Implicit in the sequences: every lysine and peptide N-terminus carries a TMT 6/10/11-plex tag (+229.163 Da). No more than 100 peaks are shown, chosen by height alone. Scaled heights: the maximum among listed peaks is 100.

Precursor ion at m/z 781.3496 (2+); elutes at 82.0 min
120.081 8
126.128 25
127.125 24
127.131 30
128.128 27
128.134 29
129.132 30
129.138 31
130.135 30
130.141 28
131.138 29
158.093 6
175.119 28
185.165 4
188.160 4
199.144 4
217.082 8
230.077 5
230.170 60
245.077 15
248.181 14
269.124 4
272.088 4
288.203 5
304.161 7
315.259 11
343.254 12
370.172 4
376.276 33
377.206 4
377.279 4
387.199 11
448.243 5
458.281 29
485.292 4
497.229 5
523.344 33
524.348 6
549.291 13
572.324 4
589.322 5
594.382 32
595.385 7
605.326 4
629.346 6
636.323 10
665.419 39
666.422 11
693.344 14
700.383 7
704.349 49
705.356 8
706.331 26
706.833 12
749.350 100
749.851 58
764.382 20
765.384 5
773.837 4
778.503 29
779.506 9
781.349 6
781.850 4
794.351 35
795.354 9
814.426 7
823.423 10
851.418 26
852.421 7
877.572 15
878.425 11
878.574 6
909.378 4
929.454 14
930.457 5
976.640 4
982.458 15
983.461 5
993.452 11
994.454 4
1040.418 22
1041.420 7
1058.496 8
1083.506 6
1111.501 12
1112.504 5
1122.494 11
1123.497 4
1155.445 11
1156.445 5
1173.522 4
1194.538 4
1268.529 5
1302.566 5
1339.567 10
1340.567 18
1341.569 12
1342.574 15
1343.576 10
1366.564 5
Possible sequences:
  LDMDFMEM[+15.9949]ER: good, 90%
  LDMDFM[+15.9949]EMER: speculative, 10%
Modified residues: oxidation on M8; Intensity explained: 59%; Bonds covered: 9 of 9; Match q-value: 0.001; Protein match: Endophilin-A (EndoA, Q8T390); Protein's organism: Drosophila melanogaster; Residues whose order the peaks leave open: none
What each peak is (best match): immonium F 120.081, tag reporter 126.128, tag reporter 127.125, tag reporter 127.131, tag reporter 128.128, tag reporter 128.134, tag reporter 129.132, tag reporter 129.138, tag reporter 130.135, tag reporter 130.141, tag reporter 131.138, y1-NH3 158.093, y1 175.119, intact tag 230.170, y2 304.161, a1 315.259, b1 343.254, y3-CH4SO 387.199, b2 458.281, b3 589.322, b4 704.349, b4 13C 705.356, prec-CH4SO 2+ 749.350, prec-CH4SO 2+ 13C 749.851, prec 2+ 781.349, prec 2+ 13C 781.850, y6-CH4SO 794.351, y6-CH4SO 13C 795.354, a5 823.423, b5 851.418, b5 13C 852.421, y7-CH4SO 909.378, b6 982.458, b6 13C 983.461, y8-CH4SO 1040.418, y8-CH4SO 13C 1041.420, a7 1083.506, b7 1111.501, b7 13C 1112.504, y9-CH4SO 1155.445, y9-CH4SO 13C 1156.445, b8-CH4SO 1194.538
Looks chimeric with: M[+15.9949]ATSGANDEDEVVIAAFK, charge 3, m/z 781.40; its peaks: y1 376.276, b2 448.243, y2 523.344, b3 549.291, y3 594.382, b4 636.323, y4 665.419, b5 693.344, b6 764.382, y5 778.503, y6 877.572, b7 878.425, y7 976.640, b8 993.452, b9 1122.494, b11 1366.564

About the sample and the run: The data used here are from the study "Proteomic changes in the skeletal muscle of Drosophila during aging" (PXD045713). Derived from Drosophila melanogaster. The sample: run type: fraction series; strain: w1118; material: thorax (skeletal muscle), male; mixed conditions: age 1 week and 8 weeks; fraction: 14. Enzymatic digestion was performed using trypsin. Instrument used: Orbitrap Fusion. Fragmentation used: HCD.